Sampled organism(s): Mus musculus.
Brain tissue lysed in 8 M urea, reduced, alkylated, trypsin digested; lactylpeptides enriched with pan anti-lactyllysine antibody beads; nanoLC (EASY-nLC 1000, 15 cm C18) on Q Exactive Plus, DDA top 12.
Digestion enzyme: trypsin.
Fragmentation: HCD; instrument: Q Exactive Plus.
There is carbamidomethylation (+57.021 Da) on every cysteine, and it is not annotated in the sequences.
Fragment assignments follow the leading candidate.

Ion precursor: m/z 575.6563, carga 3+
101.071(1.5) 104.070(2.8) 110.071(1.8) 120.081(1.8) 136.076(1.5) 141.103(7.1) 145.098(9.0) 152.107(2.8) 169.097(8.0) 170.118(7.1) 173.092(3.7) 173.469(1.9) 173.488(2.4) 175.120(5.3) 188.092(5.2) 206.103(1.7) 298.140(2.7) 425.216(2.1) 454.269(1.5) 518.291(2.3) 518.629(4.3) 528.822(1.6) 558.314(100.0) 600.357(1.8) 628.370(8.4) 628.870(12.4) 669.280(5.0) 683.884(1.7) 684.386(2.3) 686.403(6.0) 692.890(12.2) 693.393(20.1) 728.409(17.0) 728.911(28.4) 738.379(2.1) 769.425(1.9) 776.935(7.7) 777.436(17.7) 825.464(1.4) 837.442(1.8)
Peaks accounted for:
F immonium	120.081
a2	145.098
b2	173.092
y1	175.120
PAE internal	298.140
y14^3+	518.291
y14^3+ iso1	518.629
y8^2+	528.822
y11^2+	628.370
y11^2+ iso1	628.870
y12-18^2+	683.884
y12-18^2+ iso1	684.386
y6	686.403
y12^2+	692.890
y12^2+ iso1	693.393
y13^2+	728.409
y13^2+ iso1	728.911
y14^2+	776.935
Possible peptides:
* TAPAEGAAK[+86.0368]RPPGLFR	tentative
Precursor neutral mass: 1723.947 Da